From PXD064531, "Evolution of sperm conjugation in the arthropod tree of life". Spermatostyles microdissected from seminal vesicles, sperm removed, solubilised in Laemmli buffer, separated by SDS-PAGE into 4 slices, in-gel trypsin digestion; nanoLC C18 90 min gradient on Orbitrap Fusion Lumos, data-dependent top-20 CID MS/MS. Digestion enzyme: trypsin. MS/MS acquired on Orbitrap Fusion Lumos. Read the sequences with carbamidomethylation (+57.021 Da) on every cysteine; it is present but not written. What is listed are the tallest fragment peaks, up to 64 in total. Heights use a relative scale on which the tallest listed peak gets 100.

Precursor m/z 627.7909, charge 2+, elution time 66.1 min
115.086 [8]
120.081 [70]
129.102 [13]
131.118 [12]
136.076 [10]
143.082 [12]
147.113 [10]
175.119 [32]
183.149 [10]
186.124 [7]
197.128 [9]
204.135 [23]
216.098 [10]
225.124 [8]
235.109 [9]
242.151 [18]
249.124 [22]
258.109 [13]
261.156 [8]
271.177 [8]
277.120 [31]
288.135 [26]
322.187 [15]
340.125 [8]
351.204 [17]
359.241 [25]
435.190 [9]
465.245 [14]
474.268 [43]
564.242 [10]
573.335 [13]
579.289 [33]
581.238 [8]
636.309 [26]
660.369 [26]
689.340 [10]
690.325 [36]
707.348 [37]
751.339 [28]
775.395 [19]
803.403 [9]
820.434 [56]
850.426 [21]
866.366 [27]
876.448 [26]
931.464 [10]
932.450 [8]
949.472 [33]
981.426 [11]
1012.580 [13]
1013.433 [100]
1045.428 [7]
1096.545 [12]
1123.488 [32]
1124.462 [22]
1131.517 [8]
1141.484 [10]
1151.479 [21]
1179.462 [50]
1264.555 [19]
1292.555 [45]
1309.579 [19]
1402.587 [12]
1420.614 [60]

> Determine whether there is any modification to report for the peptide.
The answer is no.

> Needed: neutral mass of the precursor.
1253.567 Da, i.e. (m/z − 1.00728) × 2.

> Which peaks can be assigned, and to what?
175.119,y1
322.187,y2
636.309,y5
751.339,y6
866.366,y7
1013.433,y8
1141.484,y9
242.151,b2
1123.488,y9-H2O
1124.462,y9-NH3
225.124,b2-NH3
120.081,imm F

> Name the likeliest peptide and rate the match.
IQFDDNAEFR (99%)

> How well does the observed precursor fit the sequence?
The mass error is -0.3 ppm, as the calculated m/z is 627.7911.